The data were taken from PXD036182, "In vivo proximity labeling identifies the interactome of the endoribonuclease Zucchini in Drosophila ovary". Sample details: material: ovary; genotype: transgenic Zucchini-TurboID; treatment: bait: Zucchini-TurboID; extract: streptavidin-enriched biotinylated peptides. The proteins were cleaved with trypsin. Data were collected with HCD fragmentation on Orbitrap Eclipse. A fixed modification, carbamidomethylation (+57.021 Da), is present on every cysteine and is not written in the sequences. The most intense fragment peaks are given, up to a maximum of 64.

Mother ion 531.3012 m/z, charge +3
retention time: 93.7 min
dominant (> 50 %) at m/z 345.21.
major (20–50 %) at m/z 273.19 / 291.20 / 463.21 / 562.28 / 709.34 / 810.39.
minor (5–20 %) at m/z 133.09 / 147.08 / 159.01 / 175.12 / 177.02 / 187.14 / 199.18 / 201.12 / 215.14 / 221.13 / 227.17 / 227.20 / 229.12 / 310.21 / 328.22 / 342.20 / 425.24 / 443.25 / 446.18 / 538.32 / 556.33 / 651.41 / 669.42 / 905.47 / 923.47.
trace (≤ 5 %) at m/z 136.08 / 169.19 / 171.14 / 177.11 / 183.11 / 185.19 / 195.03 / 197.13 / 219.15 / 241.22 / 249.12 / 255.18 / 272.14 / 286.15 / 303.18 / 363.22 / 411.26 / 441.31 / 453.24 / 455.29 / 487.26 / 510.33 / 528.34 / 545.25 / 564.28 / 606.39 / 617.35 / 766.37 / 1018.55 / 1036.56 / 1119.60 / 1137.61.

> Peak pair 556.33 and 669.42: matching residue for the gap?
The difference is 113.09, which corresponds to leucine or isoleucine (L/I), residue mass 113.08.

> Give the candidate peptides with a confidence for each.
{"LDILTLLTFVCQR": 0.99}

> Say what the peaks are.
175.12,y1
303.18,y2
463.21,y3
562.28,y4
709.34,y5
810.39,y6
923.47,y7
1036.56,y8
1137.61,y9
229.12,b2
342.20,b3
455.29,b4
556.33,b5
669.42,b6
286.15,y2-NH3
446.18,y3-NH3
545.25,y4-NH3
905.47,y7-H2O
453.24,y7-H2O(2+)
1018.55,y8-H2O
1119.60,y9-H2O
538.32,b5-H2O
651.41,b6-H2O
201.12,a2
528.34,a5
187.14,int LT-CO
197.13,int LT-H2O
199.18,int IL-CO
215.14,int LT
221.13,int TF-CO
227.17,int IL
249.12,int TF
310.21,int ILT-H2O
328.22,int ILT
441.31,int ILTL
443.25,int DILT

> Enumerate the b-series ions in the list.
b2, b3, b4, b5 and b6.

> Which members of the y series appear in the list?
y1, y2, y3, y4, y5, y6, y7, y8 and y9.

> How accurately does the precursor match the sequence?
We calculate m/z 531.3007, so the error is +0.9 ppm.

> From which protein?
Caspase drICE (Drice, O01382), residues 282 to 294.